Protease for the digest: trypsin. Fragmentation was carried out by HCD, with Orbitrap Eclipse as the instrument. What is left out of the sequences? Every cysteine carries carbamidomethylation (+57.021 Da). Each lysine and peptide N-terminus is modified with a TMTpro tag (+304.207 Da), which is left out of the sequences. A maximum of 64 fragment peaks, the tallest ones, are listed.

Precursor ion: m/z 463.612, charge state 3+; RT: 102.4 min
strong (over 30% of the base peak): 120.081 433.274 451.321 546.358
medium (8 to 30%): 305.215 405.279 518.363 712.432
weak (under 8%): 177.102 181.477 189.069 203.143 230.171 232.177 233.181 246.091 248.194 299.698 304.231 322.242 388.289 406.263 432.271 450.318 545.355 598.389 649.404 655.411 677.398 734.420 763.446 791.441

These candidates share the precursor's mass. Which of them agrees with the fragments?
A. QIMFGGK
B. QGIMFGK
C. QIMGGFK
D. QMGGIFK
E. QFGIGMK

Candidate C, QIMGGFK. The b and y ion matches total 5 for A, 4 for B, 10 for C, 5 for D and 2 for E.

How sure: near certain
Peaks accounted for: 451.321 is y1; 598.389 is y2; 299.698 is y2^2+; 655.411 is y3; 712.432 is y4; 433.274 is b1; 546.358 is b2; 677.398 is b3; 734.420 is b4; 791.441 is b5; 405.279 is a1; 518.363 is a2; 649.404 is a3; 763.446 is a5; 189.069 is int. MG; 246.091 is int. MGG; 120.081 is imm(F); 305.215 is cleaved tag